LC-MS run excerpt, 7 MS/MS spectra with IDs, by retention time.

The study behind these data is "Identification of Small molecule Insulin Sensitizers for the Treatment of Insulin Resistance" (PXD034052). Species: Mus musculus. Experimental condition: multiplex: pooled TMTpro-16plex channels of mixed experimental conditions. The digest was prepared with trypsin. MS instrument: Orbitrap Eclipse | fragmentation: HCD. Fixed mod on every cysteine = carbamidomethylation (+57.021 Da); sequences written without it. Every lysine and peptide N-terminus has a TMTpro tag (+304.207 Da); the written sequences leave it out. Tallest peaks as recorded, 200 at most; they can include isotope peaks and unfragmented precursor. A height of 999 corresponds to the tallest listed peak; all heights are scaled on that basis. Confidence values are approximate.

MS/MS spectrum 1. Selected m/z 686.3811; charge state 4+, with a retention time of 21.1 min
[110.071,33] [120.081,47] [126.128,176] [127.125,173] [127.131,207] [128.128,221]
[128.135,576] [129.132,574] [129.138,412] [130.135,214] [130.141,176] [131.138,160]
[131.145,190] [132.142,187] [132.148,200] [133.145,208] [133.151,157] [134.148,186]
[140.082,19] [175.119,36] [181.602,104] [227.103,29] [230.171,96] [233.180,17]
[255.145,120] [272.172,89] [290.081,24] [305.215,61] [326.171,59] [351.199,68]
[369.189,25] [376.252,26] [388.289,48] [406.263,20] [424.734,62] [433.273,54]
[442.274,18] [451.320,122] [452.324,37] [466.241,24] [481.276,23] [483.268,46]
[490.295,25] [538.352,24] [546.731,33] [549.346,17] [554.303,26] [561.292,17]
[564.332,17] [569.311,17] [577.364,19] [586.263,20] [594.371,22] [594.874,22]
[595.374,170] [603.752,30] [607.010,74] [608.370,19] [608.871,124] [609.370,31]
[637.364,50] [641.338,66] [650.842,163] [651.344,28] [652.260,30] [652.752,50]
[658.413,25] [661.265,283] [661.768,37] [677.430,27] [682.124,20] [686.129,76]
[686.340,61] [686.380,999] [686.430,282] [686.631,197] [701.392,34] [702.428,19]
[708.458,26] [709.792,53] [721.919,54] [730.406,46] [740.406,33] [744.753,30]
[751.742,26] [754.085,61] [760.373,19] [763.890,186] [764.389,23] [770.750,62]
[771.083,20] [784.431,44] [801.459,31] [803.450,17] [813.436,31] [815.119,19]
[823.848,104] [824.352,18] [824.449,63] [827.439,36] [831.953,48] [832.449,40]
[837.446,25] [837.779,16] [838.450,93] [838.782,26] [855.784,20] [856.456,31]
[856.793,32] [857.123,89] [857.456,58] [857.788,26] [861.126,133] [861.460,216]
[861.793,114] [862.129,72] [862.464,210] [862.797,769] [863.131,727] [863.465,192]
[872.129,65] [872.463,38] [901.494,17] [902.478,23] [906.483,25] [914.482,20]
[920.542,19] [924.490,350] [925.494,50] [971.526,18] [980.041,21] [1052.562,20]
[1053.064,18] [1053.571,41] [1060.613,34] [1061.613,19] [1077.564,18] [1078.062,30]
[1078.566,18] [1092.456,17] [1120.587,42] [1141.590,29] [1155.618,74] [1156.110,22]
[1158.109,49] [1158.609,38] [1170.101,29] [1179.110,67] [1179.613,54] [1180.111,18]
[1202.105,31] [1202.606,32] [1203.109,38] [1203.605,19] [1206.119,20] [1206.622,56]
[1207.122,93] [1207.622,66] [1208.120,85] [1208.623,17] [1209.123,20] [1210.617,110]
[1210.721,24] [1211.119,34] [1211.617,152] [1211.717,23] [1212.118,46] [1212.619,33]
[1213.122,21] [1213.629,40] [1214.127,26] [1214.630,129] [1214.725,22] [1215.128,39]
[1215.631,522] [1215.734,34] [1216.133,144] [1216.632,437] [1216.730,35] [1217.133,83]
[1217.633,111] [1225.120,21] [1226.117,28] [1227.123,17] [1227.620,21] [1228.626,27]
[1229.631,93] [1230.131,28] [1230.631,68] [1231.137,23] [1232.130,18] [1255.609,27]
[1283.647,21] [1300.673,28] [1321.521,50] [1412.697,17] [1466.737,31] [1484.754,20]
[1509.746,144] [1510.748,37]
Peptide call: QGFFKPEYGRPSVSAPNPR - 0.99
Annotated peaks: imm. F = 120.08, tag reporter = 126.13, tag reporter = 127.13, tag reporter = 127.13, tag reporter = 128.13, tag reporter = 128.14, tag reporter = 129.13, tag reporter = 129.14, tag reporter = 130.14, tag reporter = 130.14, tag reporter = 131.14, tag reporter = 131.15, tag reporter = 132.14, tag reporter = 132.15, tag reporter = 133.15, tag reporter = 133.15, tag reporter = 134.15, y1 = 175.12, y2-NH3 = 255.15, y2 = 272.17, tag ion = 305.22, y3-NH3 = 369.19, b1 = 433.27, y4-NH3 = 466.24, y4 = 483.27, b2 = 490.30, y5 = 554.30, y11^2 = 569.31, b10^3 = 607.01, b5^2 = 608.87, b5^2 13C = 609.37, b3 = 637.36, y6 = 641.34, y12^2 = 650.84, y12^2 13C = 651.34, internal-FKP = 677.43, p-NH3^4 = 682.12, p^4 = 686.38, p^4 13C = 686.63, b13^3 = 701.39, b7^2 = 721.92, b14^3 = 730.41, y7 = 740.41, y17^3 = 751.74, b15^3 = 754.09, y14^2 = 763.89, y14^2 13C = 764.39, y18^3 = 770.75, y18^3 13C = 771.08, b4 = 784.43, b8^2 = 803.45, b17^3 = 824.45, y8 = 827.44, b9^2 = 831.95, b9^2 13C = 832.45, b10-NH3^2 = 901.49, y9-H2O = 906.48, y9 = 924.49, y9 13C = 925.49, y15-NH3^2 = 971.53, y15^2 = 980.04, y16^2 = 1053.57, y11-NH3 = 1120.59, y18^2 = 1155.62, y18^2 13C = 1156.11, b5 = 1216.73, y12-NH3 = 1283.65, y12 = 1300.67, y13-NH3 = 1412.70, y14-NH3 = 1509.75, y14-NH3 13C = 1510.75

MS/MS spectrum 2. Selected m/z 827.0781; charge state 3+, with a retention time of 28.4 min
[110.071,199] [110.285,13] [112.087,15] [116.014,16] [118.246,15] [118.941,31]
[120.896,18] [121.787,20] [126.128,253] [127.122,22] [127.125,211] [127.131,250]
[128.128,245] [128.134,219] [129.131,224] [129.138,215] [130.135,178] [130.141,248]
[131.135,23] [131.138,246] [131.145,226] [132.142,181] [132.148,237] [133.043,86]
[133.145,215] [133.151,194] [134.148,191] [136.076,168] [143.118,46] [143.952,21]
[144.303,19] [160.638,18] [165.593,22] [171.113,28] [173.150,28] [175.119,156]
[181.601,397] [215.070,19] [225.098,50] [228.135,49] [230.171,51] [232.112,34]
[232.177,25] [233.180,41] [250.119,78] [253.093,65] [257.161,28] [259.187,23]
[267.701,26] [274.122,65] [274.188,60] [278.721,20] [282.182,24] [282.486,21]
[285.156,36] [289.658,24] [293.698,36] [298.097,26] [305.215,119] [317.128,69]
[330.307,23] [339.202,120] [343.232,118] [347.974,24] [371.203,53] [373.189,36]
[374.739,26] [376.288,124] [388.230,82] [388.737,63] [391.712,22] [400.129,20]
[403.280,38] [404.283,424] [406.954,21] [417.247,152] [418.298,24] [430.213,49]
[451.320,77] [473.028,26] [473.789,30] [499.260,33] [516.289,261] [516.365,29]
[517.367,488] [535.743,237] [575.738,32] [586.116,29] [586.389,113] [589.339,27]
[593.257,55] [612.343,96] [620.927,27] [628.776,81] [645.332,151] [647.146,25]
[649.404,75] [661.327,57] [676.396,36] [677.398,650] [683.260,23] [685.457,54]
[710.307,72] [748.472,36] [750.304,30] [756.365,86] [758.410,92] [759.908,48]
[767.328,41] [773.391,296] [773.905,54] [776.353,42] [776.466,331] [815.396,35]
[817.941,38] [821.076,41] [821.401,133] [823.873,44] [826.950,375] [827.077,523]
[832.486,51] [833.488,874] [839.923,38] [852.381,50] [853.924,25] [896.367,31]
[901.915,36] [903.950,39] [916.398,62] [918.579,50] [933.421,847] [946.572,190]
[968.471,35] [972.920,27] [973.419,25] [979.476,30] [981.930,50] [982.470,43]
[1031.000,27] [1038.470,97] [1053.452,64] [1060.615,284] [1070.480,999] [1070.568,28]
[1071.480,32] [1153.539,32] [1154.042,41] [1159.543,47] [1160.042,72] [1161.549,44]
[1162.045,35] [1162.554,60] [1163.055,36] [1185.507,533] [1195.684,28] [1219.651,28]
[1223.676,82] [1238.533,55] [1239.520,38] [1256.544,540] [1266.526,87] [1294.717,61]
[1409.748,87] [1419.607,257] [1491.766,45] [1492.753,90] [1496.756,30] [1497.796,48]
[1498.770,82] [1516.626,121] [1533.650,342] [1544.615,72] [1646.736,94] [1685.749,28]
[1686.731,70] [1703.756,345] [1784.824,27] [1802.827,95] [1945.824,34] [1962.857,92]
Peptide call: VICVGLNYADHCQEQNVR - 0.99
Annotated peaks: imm. H = 110.07, imm. R-NH3 = 112.09, tag reporter = 126.13, tag reporter = 127.12, tag reporter = 127.13, tag reporter = 127.13, tag reporter = 128.13, tag reporter = 128.13, tag reporter = 129.13, tag reporter = 129.14, tag reporter = 130.14, tag reporter = 130.14, tag reporter = 131.14, tag reporter = 131.14, tag reporter = 131.15, tag reporter = 132.14, tag reporter = 132.15, imm. C(cam) = 133.04, tag reporter = 133.15, tag reporter = 133.15, tag reporter = 134.15, imm. Y = 136.08, internal-GL-CO = 143.12, internal-GL = 171.11, y1 = 175.12, internal-DH-CO = 225.10, internal-LN = 228.14, internal-DH = 253.09, y2-NH3 = 257.16, internal-IC = 274.12, y2 = 274.19, internal-GLN = 285.16, internal-HC = 298.10, tag ion = 305.22, internal-CVG = 317.13, y3-NH3 = 371.20, internal-ICV = 373.19, a1 = 376.29, y3 = 388.23, b1 = 404.28, internal-ICVG = 430.21, y4-NH3 = 499.26, y4 = 516.29, b2 = 517.37, y8^2 = 535.74, y9^2 = 593.26, y10^2 = 628.78, y5 = 645.33, a3 = 649.40, b3 = 677.40, y11^2 = 710.31, a4 = 748.47, y6-NH3 = 756.37, y12^2 = 767.33, y6 = 773.39, b11^2 = 773.91, b4 = 776.47, p-H2O^3 = 821.08, p-NH3^3 = 821.40, y13^2 = 823.87, p^3 = 827.08, b5 = 833.49, y14^2 = 852.38, b12^2 = 853.92, y15^2 = 901.92, y7-NH3 = 916.40, a6 = 918.58, y7 = 933.42, b6 = 946.57, y16-H2O^2 = 972.92, y16-H2O^2 13C = 973.42, y16^2 = 981.93, b14^2 = 982.47, y17^2 = 1038.47, y8-NH3 = 1053.45, b7 = 1060.62, y8 = 1070.48, y8 13C = 1071.48, y9 = 1185.51, a8 = 1195.68, b8 = 1223.68, y10-H2O = 1238.53, y10-NH3 = 1239.52, y10 = 1256.54, b9 = 1294.72, b10 = 1409.75, y11 = 1419.61, y12-NH3 = 1516.63, y12 = 1533.65, y13 = 1646.74, y14-H2O = 1685.75, y14-NH3 = 1686.73, y14 = 1703.76, y15-H2O = 1784.82, y15 = 1802.83, y16-NH3 = 1945.82, y16 = 1962.86

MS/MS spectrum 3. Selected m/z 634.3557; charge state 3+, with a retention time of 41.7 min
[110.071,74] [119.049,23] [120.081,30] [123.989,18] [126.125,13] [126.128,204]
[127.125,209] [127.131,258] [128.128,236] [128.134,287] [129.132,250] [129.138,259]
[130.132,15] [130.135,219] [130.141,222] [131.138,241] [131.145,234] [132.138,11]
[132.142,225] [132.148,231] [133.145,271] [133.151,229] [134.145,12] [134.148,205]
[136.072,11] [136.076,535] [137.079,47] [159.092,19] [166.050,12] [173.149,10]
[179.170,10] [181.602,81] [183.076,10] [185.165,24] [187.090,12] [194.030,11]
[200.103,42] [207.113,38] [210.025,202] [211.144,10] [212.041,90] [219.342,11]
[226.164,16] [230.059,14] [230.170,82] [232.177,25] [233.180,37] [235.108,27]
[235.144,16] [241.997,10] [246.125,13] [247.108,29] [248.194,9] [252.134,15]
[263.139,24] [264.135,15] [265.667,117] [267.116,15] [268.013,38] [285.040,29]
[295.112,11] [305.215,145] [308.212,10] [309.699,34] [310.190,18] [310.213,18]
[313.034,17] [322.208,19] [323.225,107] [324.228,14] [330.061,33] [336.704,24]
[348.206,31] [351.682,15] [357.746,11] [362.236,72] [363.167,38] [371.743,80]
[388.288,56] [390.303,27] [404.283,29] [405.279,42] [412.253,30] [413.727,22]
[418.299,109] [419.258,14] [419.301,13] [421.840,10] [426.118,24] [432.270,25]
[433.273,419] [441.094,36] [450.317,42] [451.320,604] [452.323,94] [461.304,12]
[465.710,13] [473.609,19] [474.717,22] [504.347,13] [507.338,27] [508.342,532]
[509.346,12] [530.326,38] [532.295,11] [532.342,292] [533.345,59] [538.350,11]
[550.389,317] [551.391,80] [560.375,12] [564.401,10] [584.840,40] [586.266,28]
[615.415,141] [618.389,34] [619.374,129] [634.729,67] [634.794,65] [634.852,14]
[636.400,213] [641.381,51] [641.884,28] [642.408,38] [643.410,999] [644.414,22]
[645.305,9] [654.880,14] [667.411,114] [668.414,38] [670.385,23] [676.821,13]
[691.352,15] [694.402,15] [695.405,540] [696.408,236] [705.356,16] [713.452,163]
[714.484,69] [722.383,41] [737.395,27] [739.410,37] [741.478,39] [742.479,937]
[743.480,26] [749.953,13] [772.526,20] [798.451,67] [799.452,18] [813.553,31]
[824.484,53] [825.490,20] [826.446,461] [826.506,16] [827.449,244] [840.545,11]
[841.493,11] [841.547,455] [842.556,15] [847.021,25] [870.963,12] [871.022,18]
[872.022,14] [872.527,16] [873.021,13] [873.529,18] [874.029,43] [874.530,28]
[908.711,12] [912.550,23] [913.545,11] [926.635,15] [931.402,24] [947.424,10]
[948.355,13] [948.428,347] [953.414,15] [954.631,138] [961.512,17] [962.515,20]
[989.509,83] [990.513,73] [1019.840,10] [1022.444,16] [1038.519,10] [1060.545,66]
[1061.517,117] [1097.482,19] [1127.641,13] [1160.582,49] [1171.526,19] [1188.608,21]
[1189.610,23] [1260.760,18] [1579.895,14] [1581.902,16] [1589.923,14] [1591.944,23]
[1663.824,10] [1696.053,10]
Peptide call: INYMYAQYVK - 0.99
Annotated peaks: tag reporter = 126.13, tag reporter = 126.13, tag reporter = 127.13, tag reporter = 127.13, tag reporter = 128.13, tag reporter = 128.13, tag reporter = 129.13, tag reporter = 129.14, tag reporter = 130.13, tag reporter = 130.14, tag reporter = 130.14, tag reporter = 131.14, tag reporter = 131.15, tag reporter = 132.14, tag reporter = 132.14, tag reporter = 132.15, tag reporter = 133.15, tag reporter = 133.15, tag reporter = 134.15, tag reporter = 134.15, imm. Y = 136.08, imm. Y 13C = 137.08, y1^2 = 226.16, tag ion = 305.22, internal-YAQ = 363.17, a1 = 390.30, b1 = 418.30, b1 13C = 419.30, y1 = 451.32, y1 13C = 452.32, a2 = 504.35, b2 = 532.34, b2 13C = 533.35, y2 = 550.39, y2 13C = 551.39, a3 = 667.41, a3 13C = 668.41, b3 = 695.41, b3 13C = 696.41, y3 = 713.45, a4 = 798.45, a4 13C = 799.45, y4-NH3 = 824.48, y4-NH3 13C = 825.49, b4 = 826.45, b4 13C = 827.45, y5 = 912.55, y5 13C = 913.55, a5 = 961.51, a5 13C = 962.52, b5 = 989.51, b5 13C = 990.51, b6 = 1060.55, b7 = 1188.61, b7 13C = 1189.61

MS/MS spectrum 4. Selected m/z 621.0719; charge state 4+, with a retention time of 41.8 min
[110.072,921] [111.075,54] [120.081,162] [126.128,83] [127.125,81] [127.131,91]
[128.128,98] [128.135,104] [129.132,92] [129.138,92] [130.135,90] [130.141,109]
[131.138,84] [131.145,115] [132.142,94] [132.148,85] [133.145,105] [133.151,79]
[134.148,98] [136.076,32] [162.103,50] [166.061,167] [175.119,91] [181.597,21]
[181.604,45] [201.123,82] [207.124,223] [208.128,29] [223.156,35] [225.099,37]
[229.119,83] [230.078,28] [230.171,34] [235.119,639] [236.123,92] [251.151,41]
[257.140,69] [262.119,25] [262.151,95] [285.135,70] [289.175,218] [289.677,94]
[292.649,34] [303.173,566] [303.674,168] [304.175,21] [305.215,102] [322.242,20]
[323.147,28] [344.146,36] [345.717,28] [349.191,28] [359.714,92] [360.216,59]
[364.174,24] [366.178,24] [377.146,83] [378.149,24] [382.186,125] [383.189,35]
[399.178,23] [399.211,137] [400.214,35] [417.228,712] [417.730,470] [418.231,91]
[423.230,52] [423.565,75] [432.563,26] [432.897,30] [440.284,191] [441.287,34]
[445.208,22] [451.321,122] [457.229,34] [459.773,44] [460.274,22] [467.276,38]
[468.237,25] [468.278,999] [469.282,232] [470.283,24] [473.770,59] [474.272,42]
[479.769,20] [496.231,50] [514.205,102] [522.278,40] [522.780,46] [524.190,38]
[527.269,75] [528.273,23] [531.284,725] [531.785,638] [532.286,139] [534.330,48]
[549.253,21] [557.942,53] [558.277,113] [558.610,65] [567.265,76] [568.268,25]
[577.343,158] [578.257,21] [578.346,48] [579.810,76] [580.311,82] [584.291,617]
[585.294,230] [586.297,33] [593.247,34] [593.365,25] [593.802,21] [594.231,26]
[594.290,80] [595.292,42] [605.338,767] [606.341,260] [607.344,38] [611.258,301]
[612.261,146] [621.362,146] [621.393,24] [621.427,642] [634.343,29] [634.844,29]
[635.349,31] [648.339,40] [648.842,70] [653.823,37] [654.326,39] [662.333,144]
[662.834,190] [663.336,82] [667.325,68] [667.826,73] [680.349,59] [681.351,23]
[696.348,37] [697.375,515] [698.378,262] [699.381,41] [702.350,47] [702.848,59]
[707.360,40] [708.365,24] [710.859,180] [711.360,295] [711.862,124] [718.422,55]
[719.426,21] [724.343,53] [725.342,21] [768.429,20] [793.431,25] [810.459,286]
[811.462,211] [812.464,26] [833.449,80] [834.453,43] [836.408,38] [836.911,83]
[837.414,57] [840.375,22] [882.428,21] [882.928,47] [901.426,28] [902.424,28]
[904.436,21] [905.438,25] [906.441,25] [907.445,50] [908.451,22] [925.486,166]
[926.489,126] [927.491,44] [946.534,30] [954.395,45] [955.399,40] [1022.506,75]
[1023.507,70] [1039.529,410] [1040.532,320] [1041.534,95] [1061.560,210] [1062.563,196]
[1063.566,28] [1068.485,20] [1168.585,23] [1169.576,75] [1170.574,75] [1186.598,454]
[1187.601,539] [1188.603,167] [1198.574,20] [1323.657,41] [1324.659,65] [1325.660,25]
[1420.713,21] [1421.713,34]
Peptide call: YHIDLDPHFNDILGQHSR - 0.99
Annotated peaks: imm. H = 110.07, imm. H 13C = 111.08, imm. F = 120.08, tag reporter = 126.13, tag reporter = 127.13, tag reporter = 127.13, tag reporter = 128.13, tag reporter = 128.14, tag reporter = 129.13, tag reporter = 129.14, tag reporter = 130.14, tag reporter = 130.14, tag reporter = 131.14, tag reporter = 131.15, tag reporter = 132.14, tag reporter = 132.15, tag reporter = 133.15, tag reporter = 133.15, tag reporter = 134.15, imm. Y = 136.08, y1 = 175.12, internal-ID-CO = 201.12, internal-PH-CO = 207.12, internal-PH-CO 13C = 208.13, internal-HI-CO = 223.16, internal-HS = 225.10, internal-ID = 229.12, internal-ND = 230.08, internal-PH = 235.12, internal-PH 13C = 236.12, internal-HI = 251.15, internal-HF-CO = 257.14, internal-FN = 262.12, y2 = 262.15, internal-HF = 285.14, y5^2 = 292.65, b2^2 = 303.17, b2^2 13C = 303.67, b2^2 13C2 = 304.18, tag ion = 305.22, internal-GQH = 323.15, internal-DLD = 344.15, y6^2 = 349.19, b3^2 = 359.71, b3^2 13C = 360.22, internal-HID = 366.18, internal-FND = 377.15, internal-FND 13C = 378.15, y3-NH3 = 382.19, y3-NH3 13C = 383.19, internal-HFN = 399.18, y3 = 399.21, y3 13C = 400.21, b4^2 = 417.23, b4^2 13C = 417.73, b4^2 13C2 = 418.23, b8^3 = 432.56, b8^3 13C = 432.90, a1 = 440.28, a1 13C = 441.29, internal-IDLD = 457.23, b1 = 468.28, b1 13C = 469.28, b1 13C2 = 470.28, b5^2 = 473.77, b5^2 13C = 474.27, internal-PHFN = 496.23, internal-HFND = 514.21, b6-H2O^2 = 522.28, b6-H2O^2 13C = 522.78, y4 = 527.27, y4 13C = 528.27, b6^2 = 531.28, b6^2 13C = 531.79, b6^2 13C2 = 532.29, b11^3 = 557.94, y5-NH3 = 567.27, y5-NH3 13C = 568.27, a2 = 577.34, a2 13C = 578.35, b7^2 = 579.81, b7^2 13C = 580.31, y5 = 584.29, y5 13C = 585.29, y5 13C2 = 586.30, y10^2 = 593.80, b2 = 605.34, b2 13C = 606.34, b2 13C2 = 607.34, internal-PHFND = 611.26, internal-PHFND 13C = 612.26, b8^2 = 648.34, y11-NH3^2 = 653.82, y11-NH3^2 13C = 654.33, y11^2 = 662.33, y11^2 13C = 662.83, y11^2 13C2 = 663.34, y6-NH3 = 680.35, y6-NH3 13C = 681.35, y6 = 697.38, y6 13C = 698.38, y6 13C2 = 699.38, y12-NH3^2 = 702.35, y12-NH3^2 13C = 702.85, y12^2 = 710.86, y12^2 13C = 711.36, y12^2 13C2 = 711.86, b3 = 718.42, b3 13C = 719.43, internal-PHFNDI = 724.34, internal-PHFNDI 13C = 725.34, y7-NH3 = 793.43, y7 = 810.46, y7 13C = 811.46, y7 13C2 = 812.46, b4 = 833.45, b4 13C = 834.45, b11^2 = 836.41, y15^2 = 882.43, y8 = 925.49, y8 13C = 926.49, y8 13C2 = 927.49, b5 = 946.53, y9-NH3 = 1022.51, y9-NH3 13C = 1023.51, y9 = 1039.53, y9 13C = 1040.53, y9 13C2 = 1041.53, b6 = 1061.56, b6 13C = 1062.56, b6 13C2 = 1063.57, y10-H2O = 1168.59, y10-NH3 = 1169.58, y10-NH3 13C = 1170.57, y10 = 1186.60, y10 13C = 1187.60, y10 13C2 = 1188.60, y11 = 1323.66, y11 13C = 1324.66, y11 13C2 = 1325.66, y12 = 1420.71, y12 13C = 1421.71

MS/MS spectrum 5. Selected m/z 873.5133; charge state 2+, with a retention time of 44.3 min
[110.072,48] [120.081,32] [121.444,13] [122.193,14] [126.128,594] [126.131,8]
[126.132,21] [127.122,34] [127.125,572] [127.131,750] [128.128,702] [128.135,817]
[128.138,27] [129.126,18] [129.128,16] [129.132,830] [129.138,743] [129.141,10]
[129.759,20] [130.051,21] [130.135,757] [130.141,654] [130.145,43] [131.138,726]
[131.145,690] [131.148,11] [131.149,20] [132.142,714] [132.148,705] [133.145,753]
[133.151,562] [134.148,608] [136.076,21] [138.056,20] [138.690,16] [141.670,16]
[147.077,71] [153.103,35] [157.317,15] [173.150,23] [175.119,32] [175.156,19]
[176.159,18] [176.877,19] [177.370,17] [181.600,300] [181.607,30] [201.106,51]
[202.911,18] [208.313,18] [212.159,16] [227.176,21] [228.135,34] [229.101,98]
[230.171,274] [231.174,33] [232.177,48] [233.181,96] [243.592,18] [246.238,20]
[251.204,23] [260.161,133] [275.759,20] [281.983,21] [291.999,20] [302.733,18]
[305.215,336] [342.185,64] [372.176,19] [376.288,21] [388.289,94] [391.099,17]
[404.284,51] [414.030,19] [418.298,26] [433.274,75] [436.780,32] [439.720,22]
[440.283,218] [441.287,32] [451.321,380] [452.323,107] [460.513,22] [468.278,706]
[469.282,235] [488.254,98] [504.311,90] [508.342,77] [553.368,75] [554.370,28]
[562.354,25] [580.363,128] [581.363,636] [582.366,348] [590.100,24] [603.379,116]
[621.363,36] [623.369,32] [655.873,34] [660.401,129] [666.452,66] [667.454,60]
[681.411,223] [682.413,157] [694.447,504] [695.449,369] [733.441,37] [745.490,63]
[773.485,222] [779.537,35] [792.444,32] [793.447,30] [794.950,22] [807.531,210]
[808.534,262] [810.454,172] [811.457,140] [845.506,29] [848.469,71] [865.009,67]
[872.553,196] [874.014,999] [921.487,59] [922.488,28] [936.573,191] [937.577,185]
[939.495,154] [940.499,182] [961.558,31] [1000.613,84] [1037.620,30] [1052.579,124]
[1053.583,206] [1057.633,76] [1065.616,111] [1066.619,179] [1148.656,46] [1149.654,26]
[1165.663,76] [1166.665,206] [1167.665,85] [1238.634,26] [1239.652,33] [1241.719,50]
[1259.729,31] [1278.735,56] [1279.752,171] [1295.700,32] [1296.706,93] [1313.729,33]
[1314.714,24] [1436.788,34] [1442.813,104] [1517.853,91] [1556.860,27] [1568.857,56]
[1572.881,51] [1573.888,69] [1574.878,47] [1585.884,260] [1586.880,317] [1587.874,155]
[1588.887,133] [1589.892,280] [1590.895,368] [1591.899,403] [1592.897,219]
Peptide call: YLLLEETEK - 0.99
Annotated peaks: tag reporter = 126.13, tag reporter = 126.13, tag reporter = 126.13, tag reporter = 127.12, tag reporter = 127.13, tag reporter = 127.13, tag reporter = 128.13, tag reporter = 128.14, tag reporter = 128.14, tag reporter = 129.13, tag reporter = 129.13, tag reporter = 129.13, tag reporter = 129.14, tag reporter = 129.14, tag reporter = 130.14, tag reporter = 130.14, tag reporter = 130.15, tag reporter = 131.14, tag reporter = 131.15, tag reporter = 131.15, tag reporter = 131.15, tag reporter = 132.14, tag reporter = 132.15, tag reporter = 133.15, tag reporter = 133.15, tag reporter = 134.15, imm. Y = 136.08, tag ion = 305.22, internal-LEE = 372.18, a1 = 440.28, a1 13C = 441.29, y1 = 451.32, y1 13C = 452.32, b1 = 468.28, b1 13C = 469.28, a2 = 553.37, a2 13C = 554.37, y2-H2O = 562.35, y2 = 580.36, b2 = 581.36, b2 13C = 582.37, a3 = 666.45, y3 = 681.41, y3 13C = 682.41, b3 = 694.45, b3 13C = 695.45, a4 = 779.54, y4-H2O = 792.44, y4-H2O 13C = 793.45, b4 = 807.53, y4 = 810.45, y4 13C = 811.46, y5-H2O = 921.49, y5-H2O 13C = 922.49, b5 = 936.57, b5 13C = 937.58, y5 = 939.50, y5 13C = 940.50, a6 = 1037.62, y6 = 1052.58, b6 = 1065.62, b7-H2O = 1148.66, b7-H2O 13C = 1149.65, y7 = 1165.66, b7 = 1166.67, b7 13C = 1167.67, b8 = 1295.70

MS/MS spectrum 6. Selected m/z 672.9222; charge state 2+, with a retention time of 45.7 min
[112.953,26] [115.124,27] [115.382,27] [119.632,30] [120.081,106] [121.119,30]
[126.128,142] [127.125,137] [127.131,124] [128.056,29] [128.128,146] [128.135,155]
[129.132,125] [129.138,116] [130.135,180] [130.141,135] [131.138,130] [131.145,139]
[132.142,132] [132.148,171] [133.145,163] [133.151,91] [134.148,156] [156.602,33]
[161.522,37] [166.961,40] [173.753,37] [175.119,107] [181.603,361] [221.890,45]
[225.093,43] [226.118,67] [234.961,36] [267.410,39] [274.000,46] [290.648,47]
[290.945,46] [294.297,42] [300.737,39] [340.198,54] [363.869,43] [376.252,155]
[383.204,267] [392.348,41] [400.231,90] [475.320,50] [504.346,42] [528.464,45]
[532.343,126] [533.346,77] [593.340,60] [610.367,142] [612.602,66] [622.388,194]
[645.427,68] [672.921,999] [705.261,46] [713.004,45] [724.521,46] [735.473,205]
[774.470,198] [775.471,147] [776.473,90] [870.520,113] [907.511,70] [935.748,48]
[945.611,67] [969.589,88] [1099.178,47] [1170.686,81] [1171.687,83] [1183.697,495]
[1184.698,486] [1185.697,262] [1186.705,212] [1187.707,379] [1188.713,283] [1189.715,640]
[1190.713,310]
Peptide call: AVFLPLPQR - 0.99
Annotated peaks: imm. F = 120.08, tag reporter = 126.13, tag reporter = 127.13, tag reporter = 127.13, tag reporter = 128.13, tag reporter = 128.14, tag reporter = 129.13, tag reporter = 129.14, tag reporter = 130.14, tag reporter = 130.14, tag reporter = 131.14, tag reporter = 131.15, tag reporter = 132.14, tag reporter = 132.15, tag reporter = 133.15, tag reporter = 133.15, tag reporter = 134.15, y1 = 175.12, b1 = 376.25, y3-NH3 = 383.20, y3 = 400.23, b2 = 475.32, y5-NH3 = 593.34, y5 = 610.37, b3 = 622.39, p^2 = 672.92, b4 = 735.47, y7 = 870.52, b6 = 945.61, y8 = 969.59

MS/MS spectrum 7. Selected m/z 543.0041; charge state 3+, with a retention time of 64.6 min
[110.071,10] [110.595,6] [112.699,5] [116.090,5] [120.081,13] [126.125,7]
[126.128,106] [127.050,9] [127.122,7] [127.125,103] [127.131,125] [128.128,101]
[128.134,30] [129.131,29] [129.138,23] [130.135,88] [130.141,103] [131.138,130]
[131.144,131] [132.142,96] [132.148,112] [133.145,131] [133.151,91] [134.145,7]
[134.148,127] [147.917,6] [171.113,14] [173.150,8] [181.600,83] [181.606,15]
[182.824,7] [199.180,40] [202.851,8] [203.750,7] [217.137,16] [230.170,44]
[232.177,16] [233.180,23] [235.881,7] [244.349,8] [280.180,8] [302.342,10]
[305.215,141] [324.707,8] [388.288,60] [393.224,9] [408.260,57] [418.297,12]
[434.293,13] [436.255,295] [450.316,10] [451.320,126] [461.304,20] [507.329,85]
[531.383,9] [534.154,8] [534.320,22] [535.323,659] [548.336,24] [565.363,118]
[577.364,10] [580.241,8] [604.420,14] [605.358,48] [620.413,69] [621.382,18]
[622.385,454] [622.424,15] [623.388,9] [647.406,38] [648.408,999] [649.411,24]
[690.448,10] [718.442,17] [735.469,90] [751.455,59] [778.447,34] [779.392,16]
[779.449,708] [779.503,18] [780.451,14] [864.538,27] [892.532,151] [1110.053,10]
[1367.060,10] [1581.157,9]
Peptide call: MVIMLIGNK - 0.99
Annotated peaks: tag reporter = 126.13, tag reporter = 126.13, tag reporter = 127.12, tag reporter = 127.13, tag reporter = 127.13, tag reporter = 128.13, tag reporter = 128.13, tag reporter = 129.13, tag reporter = 129.14, tag reporter = 130.14, tag reporter = 130.14, tag reporter = 131.14, tag reporter = 131.14, tag reporter = 132.14, tag reporter = 132.15, tag reporter = 133.15, tag reporter = 133.15, tag reporter = 134.15, tag reporter = 134.15, internal-IG = 171.11, tag ion = 305.22, a1 = 408.26, y1-NH3 = 434.29, b1 = 436.26, y1 = 451.32, a2 = 507.33, b2 = 535.32, y2-NH3 = 548.34, y2 = 565.36, y3-NH3 = 605.36, a3 = 620.41, y3 = 622.39, y3 13C = 623.39, b3 = 648.41, b3 13C = 649.41, y4-NH3 = 718.44, y4 = 735.47, a4 = 751.46, b4 = 779.45, b4 13C = 780.45, a5 = 864.54, b5 = 892.53